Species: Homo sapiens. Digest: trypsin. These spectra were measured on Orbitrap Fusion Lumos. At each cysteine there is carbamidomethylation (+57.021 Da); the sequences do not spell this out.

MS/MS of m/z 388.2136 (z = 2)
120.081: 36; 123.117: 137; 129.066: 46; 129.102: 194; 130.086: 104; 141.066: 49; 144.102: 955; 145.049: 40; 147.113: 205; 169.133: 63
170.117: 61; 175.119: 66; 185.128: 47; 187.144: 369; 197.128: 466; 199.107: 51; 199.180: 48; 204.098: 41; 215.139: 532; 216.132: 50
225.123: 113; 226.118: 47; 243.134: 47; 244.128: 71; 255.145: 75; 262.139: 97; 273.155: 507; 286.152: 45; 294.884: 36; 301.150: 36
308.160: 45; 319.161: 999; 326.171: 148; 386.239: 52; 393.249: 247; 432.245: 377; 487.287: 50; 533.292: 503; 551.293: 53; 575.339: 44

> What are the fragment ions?
147.113 y1 +K
262.139 y2 +S[+27.9949]
319.161 y3 +G
432.245 y4 +I
533.292 y5 +T
243.134 b2 +EL
129.102 y1-H2O
130.086 y1-NH3
244.128 y2-H2O
301.150 y3-H2O
225.123 b2-H2O
326.171 b3-H2O
215.139 a2

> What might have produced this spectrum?
1. ELTIGS[+27.9949]K - high